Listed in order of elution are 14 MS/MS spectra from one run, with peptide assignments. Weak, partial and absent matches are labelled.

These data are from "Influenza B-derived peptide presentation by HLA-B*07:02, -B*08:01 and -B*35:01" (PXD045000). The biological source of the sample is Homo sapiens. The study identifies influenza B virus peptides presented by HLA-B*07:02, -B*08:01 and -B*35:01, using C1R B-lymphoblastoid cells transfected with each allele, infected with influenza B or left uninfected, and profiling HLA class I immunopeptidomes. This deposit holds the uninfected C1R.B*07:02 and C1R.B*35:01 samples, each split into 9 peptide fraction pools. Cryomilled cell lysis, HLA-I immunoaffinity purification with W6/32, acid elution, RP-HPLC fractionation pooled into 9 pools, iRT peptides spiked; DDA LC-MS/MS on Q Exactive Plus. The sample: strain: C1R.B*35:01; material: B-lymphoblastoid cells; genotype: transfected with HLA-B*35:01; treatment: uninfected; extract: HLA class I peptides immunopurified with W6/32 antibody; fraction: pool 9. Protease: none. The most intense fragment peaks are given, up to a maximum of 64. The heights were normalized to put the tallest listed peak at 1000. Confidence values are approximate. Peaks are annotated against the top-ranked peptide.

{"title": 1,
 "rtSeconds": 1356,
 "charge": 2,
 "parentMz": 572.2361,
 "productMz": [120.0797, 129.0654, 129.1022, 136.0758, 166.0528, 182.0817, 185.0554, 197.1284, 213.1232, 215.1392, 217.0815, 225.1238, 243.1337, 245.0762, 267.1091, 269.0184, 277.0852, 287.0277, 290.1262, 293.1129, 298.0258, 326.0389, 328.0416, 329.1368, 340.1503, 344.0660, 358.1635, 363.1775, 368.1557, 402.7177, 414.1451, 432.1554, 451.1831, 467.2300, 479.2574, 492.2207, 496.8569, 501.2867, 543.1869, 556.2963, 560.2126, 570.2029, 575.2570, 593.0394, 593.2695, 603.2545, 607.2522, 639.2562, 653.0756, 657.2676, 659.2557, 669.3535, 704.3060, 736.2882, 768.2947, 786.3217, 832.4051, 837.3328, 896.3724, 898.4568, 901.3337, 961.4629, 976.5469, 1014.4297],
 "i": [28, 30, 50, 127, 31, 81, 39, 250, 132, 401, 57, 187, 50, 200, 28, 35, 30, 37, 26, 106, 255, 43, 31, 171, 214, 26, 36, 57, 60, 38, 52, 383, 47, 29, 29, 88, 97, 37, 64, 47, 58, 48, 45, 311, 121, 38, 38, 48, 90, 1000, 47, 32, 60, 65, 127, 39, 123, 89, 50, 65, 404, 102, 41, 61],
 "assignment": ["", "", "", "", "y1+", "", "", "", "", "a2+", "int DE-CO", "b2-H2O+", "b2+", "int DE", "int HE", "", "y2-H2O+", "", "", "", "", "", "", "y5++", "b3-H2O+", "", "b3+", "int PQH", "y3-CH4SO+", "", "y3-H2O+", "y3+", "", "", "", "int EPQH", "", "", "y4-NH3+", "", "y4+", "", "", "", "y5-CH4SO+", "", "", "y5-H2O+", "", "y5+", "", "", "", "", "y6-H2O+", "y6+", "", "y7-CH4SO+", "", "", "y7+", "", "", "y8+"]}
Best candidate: ELDEPQHEM(ox)
Estimated probability: 0.99
Other possibilities: n/a
Calculated mass: 1142.4550 Da
Mass error: +2.3 ppm
Order not fixed by the main ion series: H7-E8

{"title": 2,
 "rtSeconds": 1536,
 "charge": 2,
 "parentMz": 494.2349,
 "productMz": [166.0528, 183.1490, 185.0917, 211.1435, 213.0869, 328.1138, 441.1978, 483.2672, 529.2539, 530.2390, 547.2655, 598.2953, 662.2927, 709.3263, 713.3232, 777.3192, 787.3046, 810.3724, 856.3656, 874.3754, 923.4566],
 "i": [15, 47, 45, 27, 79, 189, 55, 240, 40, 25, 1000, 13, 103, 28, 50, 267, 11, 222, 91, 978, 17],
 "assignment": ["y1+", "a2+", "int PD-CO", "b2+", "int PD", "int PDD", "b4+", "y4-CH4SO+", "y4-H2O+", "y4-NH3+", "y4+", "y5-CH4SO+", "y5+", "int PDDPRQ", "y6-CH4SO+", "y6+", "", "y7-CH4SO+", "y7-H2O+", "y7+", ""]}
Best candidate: LPDDPRQM(ox)
Estimated probability: 0.99
Other possibilities: n/a
Calculated mass: 986.4491 Da
Mass error: +6.2 ppm
Order not fixed by the main ion series: P5-Q7

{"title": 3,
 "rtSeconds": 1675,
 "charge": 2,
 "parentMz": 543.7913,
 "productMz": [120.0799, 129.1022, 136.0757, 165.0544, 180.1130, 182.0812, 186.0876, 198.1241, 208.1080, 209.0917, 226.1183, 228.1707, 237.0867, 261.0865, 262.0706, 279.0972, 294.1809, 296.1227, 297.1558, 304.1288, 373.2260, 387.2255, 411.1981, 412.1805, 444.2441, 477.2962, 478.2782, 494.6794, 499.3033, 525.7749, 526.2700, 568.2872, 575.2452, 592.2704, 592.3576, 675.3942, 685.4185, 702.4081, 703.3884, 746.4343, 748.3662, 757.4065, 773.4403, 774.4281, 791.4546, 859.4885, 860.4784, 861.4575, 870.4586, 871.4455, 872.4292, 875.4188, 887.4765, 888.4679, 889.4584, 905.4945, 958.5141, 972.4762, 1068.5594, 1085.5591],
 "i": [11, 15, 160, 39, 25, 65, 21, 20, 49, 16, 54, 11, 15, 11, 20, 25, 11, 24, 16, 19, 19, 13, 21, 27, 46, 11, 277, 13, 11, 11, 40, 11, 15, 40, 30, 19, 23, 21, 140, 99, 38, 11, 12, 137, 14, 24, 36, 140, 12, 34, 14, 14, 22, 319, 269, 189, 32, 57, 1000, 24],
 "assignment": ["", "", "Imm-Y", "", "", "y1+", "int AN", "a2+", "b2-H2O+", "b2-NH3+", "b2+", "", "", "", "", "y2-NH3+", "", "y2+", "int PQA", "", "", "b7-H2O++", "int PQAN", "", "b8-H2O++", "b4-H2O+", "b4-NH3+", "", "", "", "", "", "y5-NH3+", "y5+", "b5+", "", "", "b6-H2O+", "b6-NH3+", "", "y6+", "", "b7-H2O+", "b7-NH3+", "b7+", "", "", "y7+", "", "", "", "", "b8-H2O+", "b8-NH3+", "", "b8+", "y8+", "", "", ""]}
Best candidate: QPLRPQANY
Estimated probability: 0.99
Other possibilities: n/a
Calculated mass: 1085.5618 Da
Mass error: +5.8 ppm
Order not fixed by the main ion series: Q6-A7

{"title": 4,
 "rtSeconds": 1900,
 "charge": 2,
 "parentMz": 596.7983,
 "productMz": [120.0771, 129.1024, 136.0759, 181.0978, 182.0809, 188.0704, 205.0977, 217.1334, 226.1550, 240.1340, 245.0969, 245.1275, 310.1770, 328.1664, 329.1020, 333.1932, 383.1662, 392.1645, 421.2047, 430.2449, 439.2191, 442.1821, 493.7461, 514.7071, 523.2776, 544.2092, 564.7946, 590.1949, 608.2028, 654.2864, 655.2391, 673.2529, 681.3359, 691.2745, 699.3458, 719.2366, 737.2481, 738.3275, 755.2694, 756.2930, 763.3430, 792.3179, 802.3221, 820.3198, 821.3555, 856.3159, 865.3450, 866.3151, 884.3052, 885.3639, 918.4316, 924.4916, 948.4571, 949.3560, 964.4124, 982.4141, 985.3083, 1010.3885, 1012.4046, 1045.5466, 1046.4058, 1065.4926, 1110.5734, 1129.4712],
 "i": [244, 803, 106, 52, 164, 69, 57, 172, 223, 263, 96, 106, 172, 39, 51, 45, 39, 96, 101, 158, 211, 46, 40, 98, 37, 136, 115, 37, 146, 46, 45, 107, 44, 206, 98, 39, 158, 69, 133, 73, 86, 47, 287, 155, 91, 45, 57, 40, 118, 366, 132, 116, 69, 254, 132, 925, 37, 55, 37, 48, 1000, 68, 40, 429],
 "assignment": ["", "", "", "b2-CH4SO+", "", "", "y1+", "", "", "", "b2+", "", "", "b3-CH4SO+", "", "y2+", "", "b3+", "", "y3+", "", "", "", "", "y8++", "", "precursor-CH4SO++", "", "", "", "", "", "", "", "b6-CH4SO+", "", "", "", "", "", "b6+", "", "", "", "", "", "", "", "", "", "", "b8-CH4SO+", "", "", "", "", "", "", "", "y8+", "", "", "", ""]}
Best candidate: M(ox)PFNKEPKW
Estimated probability: 0.90
Other possibilities: n/a
Calculated mass: 1191.5747 Da
Mass error: +6.2 ppm
Order not fixed by the main ion series: N4-E6

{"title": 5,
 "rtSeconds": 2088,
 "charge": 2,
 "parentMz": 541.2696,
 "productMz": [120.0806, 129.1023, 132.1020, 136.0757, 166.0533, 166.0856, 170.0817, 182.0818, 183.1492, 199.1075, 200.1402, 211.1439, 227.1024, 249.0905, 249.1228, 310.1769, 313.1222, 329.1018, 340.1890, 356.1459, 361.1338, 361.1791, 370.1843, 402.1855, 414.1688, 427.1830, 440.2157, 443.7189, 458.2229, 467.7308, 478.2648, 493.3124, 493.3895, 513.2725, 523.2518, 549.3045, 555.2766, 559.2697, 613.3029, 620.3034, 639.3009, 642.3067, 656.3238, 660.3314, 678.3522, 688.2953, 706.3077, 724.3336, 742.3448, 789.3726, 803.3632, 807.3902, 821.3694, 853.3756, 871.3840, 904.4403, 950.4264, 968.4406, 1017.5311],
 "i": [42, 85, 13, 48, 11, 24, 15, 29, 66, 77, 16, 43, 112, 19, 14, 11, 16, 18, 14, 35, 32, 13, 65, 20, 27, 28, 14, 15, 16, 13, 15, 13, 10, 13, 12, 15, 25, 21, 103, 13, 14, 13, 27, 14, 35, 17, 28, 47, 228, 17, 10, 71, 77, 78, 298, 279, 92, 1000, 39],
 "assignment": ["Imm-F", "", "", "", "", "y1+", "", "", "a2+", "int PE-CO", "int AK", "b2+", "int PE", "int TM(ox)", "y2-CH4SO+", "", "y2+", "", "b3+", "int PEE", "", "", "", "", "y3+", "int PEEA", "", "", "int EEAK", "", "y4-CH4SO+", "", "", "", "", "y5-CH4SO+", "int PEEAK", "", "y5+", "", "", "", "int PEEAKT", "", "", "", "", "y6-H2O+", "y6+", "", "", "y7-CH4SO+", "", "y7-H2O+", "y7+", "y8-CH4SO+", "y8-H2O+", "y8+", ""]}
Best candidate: LPEEAKTM(ox)F
Estimated probability: 0.99
Other possibilities: n/a
Calculated mass: 1080.5161 Da
Mass error: +7.9 ppm
Order not fixed by the main ion series: A5-K6

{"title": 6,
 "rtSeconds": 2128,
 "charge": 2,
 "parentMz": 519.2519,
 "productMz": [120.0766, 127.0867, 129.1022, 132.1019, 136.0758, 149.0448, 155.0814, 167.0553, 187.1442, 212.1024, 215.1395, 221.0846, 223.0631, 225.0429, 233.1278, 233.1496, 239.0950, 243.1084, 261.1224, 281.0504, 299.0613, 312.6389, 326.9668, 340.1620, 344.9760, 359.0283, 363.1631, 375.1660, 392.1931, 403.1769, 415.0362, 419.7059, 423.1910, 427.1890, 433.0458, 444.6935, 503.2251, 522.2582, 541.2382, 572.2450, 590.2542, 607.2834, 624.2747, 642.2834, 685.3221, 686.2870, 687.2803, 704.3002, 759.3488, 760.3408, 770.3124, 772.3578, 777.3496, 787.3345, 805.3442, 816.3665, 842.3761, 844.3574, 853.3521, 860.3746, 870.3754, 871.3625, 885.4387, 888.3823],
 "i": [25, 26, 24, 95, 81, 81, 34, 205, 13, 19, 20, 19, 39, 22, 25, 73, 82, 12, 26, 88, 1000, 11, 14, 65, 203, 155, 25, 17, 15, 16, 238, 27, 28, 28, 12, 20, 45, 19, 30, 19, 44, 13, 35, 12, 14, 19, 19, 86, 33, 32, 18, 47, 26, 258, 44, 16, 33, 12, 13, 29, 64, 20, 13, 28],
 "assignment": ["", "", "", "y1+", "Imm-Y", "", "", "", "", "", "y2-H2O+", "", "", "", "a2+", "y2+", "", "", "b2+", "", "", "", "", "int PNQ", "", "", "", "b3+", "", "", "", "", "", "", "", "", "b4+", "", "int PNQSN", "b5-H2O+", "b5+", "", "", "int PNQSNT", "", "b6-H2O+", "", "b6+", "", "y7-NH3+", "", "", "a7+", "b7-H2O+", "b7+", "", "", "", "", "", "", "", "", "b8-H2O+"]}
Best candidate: YPNQSNTTL
Estimated probability: 0.98
Other possibilities: n/a
Calculated mass: 1036.4825 Da
Mass error: +6.5 ppm
Order not fixed by the main ion series: Y1-P2

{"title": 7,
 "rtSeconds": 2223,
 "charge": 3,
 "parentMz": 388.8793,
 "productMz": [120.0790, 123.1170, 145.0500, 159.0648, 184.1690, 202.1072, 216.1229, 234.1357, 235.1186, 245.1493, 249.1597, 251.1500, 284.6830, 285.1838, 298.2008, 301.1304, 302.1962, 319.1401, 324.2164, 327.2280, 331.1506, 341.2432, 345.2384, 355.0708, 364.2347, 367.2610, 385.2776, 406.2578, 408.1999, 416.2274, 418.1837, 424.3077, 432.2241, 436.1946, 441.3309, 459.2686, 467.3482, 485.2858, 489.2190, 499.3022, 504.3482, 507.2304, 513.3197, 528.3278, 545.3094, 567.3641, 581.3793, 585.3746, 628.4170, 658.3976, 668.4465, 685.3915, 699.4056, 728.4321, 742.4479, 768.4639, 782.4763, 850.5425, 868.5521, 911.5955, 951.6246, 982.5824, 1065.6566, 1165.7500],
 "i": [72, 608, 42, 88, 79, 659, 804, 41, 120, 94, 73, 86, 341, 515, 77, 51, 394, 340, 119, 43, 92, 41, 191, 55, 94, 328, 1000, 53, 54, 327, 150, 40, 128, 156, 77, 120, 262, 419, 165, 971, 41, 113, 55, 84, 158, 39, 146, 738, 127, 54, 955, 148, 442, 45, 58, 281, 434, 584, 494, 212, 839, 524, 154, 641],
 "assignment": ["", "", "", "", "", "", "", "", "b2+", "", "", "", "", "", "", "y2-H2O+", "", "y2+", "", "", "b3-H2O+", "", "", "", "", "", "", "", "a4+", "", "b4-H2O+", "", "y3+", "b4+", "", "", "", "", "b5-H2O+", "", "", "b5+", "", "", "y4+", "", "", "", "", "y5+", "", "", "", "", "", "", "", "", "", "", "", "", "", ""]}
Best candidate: HPNSAIILHY
Estimated probability: 0.90
Other possibilities: n/a
Calculated mass: 1163.6087 Da
Mass error: +6.3 ppm
Order not fixed by the main ion series: H1-P2, N3-S4, H9-Y10

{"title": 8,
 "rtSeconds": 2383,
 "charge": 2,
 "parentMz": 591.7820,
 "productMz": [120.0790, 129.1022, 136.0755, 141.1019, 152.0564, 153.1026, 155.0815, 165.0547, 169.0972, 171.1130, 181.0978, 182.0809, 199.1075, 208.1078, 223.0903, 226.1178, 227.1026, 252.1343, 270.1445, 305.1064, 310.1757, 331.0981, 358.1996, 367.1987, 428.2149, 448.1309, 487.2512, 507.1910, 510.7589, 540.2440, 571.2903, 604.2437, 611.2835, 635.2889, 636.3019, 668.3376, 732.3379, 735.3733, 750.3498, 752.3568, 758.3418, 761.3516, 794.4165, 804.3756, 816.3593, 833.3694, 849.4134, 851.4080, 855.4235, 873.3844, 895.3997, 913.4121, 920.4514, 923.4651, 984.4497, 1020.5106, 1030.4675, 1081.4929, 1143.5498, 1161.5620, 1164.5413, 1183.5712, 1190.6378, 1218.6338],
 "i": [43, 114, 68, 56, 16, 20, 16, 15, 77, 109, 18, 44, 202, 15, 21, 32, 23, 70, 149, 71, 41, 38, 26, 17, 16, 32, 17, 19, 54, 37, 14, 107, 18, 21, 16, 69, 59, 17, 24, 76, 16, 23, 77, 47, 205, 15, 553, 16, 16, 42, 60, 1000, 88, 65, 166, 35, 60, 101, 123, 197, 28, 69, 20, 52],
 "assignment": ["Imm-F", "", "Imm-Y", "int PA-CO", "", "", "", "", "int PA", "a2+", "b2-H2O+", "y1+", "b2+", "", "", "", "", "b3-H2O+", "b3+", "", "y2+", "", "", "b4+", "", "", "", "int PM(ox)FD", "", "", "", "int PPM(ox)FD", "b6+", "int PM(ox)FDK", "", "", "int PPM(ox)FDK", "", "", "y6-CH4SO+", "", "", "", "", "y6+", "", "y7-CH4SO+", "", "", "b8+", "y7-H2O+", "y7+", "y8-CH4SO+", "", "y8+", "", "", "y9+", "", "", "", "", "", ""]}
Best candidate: TPAPPM(ox)FDKY
Estimated probability: 0.99
Other possibilities: n/a
Calculated mass: 1181.5427 Da
Mass error: +5.7 ppm
Order not fixed by the main ion series: P5-M6, F7-D8

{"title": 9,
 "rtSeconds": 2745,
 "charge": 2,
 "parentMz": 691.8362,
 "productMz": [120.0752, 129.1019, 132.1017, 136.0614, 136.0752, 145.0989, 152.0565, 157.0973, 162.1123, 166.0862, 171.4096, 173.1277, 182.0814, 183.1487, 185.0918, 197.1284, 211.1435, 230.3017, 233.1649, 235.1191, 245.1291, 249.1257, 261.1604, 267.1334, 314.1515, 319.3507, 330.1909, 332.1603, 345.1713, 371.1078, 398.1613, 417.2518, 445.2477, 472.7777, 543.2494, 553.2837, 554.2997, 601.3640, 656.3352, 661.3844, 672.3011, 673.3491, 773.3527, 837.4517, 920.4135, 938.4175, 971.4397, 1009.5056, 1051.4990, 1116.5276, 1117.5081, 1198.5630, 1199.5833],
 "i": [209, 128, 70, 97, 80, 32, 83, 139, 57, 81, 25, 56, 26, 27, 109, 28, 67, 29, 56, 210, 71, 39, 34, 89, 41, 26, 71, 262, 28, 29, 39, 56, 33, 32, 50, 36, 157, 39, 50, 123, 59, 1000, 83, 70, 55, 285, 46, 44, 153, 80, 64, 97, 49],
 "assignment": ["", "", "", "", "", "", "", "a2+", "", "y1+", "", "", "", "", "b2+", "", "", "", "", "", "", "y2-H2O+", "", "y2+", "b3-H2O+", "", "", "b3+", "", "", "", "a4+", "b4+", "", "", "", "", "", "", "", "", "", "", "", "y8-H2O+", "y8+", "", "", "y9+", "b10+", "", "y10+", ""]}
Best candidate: SPFLGNDKQETF
Estimated probability: 0.90
Other possibilities: n/a
Calculated mass: 1381.6514 Da
Mass error: +4.7 ppm
Order not fixed by the main ion series: S1-P2, G5-E10

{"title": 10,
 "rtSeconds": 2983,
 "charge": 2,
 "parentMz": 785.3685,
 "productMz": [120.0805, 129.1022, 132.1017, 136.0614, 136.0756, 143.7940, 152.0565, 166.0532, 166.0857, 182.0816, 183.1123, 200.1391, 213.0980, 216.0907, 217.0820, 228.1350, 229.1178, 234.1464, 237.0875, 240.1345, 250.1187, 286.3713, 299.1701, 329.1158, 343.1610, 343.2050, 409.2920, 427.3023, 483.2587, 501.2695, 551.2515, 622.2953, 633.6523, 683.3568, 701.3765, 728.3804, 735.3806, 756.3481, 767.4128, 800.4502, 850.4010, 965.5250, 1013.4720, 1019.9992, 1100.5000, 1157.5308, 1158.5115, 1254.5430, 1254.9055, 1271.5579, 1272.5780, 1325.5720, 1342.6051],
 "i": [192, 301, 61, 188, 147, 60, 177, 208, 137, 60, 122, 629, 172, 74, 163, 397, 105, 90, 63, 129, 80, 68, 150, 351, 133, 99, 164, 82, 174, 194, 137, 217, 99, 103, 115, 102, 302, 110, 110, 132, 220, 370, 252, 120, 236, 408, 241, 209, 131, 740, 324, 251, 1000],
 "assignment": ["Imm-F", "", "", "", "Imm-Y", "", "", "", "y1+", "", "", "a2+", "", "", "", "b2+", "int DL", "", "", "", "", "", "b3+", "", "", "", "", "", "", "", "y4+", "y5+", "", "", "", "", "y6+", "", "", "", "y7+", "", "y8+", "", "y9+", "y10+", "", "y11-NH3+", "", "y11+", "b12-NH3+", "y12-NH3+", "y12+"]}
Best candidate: NLANGSYDLANRDF
Estimated probability: 0.99
Other possibilities: n/a
Calculated mass: 1568.7219 Da
Mass error: +0.3 ppm
Order not fixed by the main ion series: N1-L2, N11-D13

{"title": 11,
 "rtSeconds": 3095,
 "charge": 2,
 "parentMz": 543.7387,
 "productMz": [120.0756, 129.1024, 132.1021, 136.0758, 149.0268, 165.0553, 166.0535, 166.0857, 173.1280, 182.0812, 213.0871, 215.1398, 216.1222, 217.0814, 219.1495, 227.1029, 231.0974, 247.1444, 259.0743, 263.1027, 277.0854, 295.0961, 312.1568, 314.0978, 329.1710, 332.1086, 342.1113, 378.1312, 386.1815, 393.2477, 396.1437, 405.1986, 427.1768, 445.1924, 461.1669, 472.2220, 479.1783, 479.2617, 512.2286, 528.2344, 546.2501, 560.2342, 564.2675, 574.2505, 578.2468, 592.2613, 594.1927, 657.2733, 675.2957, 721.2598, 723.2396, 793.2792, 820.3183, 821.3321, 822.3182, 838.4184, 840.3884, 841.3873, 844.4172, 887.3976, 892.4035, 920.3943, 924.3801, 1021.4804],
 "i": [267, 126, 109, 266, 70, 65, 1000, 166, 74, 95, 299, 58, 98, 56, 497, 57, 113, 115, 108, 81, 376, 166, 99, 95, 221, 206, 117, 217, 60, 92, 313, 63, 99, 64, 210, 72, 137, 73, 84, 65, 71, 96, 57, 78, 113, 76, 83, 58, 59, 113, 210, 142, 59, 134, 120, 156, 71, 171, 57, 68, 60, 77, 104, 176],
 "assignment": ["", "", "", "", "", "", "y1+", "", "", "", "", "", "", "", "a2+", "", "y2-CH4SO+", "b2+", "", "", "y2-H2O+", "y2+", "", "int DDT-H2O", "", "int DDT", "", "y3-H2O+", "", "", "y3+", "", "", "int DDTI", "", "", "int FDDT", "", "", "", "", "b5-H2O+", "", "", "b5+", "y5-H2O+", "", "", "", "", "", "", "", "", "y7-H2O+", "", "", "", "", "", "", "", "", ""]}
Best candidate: VFDDTITEM(ox)
Estimated probability: 0.99
Other possibilities: n/a
Calculated mass: 1085.4587 Da
Mass error: +3.8 ppm
Order not fixed by the main ion series: V1-F2, D3-T5

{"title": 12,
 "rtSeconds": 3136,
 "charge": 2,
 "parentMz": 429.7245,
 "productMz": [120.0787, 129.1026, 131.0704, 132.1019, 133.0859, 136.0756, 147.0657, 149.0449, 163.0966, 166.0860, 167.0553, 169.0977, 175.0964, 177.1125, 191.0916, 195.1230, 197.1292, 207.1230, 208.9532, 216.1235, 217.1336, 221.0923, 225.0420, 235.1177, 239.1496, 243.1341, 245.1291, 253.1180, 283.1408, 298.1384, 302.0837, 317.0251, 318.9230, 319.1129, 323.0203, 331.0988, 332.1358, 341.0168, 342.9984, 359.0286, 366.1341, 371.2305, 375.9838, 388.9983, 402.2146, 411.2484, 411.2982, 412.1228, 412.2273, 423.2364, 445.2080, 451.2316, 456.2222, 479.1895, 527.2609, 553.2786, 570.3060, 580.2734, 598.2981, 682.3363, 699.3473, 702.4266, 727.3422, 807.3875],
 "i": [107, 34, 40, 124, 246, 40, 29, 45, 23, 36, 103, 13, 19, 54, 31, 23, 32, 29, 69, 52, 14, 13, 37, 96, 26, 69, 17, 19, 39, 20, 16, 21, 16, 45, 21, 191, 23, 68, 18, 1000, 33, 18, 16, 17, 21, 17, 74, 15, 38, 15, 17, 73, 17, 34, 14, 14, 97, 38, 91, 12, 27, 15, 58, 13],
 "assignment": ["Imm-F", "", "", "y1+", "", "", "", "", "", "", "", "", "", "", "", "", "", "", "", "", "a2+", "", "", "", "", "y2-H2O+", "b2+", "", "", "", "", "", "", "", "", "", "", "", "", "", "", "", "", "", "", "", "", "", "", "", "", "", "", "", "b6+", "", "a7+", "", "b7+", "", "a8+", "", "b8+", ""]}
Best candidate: FPAGGPAEL
Estimated probability: 0.80
Other possibilities: LEHFAEL (0.05)
More than one sequence is compatible with the scan.

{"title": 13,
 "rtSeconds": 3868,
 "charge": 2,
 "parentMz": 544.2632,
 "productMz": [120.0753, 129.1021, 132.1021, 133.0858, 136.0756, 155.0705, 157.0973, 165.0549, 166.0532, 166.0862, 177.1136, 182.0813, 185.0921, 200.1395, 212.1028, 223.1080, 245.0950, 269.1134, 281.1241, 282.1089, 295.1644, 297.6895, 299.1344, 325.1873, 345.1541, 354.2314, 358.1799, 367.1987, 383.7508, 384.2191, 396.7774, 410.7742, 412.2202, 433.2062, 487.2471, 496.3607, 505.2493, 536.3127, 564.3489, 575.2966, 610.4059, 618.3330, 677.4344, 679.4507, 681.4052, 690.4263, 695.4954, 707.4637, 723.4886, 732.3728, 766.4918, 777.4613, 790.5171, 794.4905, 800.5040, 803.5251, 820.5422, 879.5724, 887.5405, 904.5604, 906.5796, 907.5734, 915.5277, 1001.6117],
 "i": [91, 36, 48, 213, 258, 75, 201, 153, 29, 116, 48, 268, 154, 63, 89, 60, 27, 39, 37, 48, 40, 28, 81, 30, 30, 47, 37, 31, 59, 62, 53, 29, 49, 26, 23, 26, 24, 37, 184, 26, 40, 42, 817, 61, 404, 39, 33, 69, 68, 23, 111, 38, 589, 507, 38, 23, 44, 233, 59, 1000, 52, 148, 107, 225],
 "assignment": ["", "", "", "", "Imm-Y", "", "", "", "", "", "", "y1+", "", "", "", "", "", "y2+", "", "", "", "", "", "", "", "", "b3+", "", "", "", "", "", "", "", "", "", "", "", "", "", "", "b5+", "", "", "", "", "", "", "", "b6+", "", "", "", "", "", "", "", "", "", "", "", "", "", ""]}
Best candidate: LPM(ox)IFNSSY
Estimated probability: 0.90
Other possibilities: n/a
Calculated mass: 1086.5056 Da
Mass error: +5.8 ppm
Order not fixed by the main ion series: L1-M3, I4-F5
Probably co-isolated: SPNILRLIY (2+), giving b2+ 185.0921, y2+ 295.1644, b3+ 299.1344, b4+ 412.2202, y4+ 564.3489, y5+ 677.4344, b6+ 681.4052, y6+ 790.5171, b7+ 794.4905, y7+ 904.5604, b8+ 907.5734, y8+ 1001.6117

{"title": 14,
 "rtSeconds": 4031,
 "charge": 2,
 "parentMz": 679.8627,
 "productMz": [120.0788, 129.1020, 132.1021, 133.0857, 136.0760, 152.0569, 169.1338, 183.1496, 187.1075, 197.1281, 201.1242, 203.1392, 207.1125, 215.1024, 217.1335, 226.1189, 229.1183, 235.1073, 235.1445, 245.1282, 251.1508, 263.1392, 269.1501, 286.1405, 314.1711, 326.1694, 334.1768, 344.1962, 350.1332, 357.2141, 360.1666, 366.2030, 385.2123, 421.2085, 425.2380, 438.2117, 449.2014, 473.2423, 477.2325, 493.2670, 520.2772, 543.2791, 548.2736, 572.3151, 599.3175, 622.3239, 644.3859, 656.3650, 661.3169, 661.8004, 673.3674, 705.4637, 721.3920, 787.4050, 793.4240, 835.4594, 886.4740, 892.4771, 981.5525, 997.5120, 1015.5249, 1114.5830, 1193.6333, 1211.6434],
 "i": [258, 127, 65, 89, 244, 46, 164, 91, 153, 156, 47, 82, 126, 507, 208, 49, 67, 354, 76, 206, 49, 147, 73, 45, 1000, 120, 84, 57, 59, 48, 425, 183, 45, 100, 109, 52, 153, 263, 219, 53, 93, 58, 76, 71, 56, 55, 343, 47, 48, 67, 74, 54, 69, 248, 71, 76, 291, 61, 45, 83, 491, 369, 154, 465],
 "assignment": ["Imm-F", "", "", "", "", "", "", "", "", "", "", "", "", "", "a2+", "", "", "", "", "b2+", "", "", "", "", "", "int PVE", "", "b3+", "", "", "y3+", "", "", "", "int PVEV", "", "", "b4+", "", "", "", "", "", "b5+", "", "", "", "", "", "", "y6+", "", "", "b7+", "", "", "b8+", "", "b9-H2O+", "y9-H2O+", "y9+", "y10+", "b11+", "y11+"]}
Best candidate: FPVEVNTVLHGF
Estimated probability: 0.99
Other possibilities: n/a
Calculated mass: 1357.7030 Da
Mass error: +5.7 ppm
Order not fixed by the main ion series: H10-G11